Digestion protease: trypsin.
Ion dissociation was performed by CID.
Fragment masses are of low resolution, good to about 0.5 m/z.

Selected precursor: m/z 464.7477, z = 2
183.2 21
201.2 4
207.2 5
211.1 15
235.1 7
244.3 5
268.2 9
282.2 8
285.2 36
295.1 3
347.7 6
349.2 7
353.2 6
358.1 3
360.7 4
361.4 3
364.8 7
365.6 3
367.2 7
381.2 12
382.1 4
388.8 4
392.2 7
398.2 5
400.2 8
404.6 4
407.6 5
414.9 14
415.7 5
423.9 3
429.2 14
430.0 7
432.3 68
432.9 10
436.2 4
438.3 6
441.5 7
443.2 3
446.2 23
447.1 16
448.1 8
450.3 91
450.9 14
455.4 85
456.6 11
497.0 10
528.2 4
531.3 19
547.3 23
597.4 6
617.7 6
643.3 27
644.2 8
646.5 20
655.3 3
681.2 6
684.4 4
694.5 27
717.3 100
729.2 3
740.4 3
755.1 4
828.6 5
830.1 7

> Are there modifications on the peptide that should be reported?
No, none to report.

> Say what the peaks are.
mz,ion
432.3,y4
531.3,y5
694.5,y6
235.1,b2
398.2,b3
497.0,b4
655.3,b6
207.2,a2
455.4,precursor-H2O^2

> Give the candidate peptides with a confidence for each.
YAYVASVR
P(correct): 0.98

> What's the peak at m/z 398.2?
The peak at m/z 398.2 comes from b3, that is, the first 3 residues (YAY), charge 1+.

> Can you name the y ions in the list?
y4, y5 and y6.

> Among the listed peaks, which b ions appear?
b2, b3, b4 and b6.